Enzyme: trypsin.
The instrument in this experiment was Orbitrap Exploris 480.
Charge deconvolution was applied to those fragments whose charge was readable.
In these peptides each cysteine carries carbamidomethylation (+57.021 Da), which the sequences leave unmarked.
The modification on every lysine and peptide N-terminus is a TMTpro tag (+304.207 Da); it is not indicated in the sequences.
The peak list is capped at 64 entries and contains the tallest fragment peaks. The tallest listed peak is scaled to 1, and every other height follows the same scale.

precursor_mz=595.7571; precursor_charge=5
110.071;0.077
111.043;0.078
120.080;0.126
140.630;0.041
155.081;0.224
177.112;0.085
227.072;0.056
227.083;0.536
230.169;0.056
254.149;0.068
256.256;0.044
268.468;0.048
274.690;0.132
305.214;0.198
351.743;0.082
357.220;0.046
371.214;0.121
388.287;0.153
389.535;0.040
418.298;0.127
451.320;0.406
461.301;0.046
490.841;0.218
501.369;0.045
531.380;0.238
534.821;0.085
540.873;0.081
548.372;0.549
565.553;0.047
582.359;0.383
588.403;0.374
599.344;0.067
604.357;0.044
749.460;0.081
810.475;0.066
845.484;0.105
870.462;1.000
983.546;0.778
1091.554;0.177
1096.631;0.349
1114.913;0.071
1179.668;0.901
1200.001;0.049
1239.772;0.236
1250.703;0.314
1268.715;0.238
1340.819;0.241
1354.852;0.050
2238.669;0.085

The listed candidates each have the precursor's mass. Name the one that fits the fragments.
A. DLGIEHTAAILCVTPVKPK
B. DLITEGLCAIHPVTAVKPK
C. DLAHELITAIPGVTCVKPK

The answer is DLAHELITAIPGVTCVKPK, option C. The counts of b and y ions that match are 4 for A, 4 for B and 13 for C.

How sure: 0.98
Annotated peaks:
y1	451.32
y2	548.37
y2²⁺	274.69
y3²⁺	490.84
y5	1239.77
y6	1340.82
b3	604.36
b4²⁺	371.21
b5	870.46
b6	983.55
b7	1096.63
b8²⁺	599.34
b9	1268.72
b8-H2O	1179.67
b9-H2O	1250.70
int. PG	155.08
int. PGV	254.15
immonium H	110.07
whole tag	305.21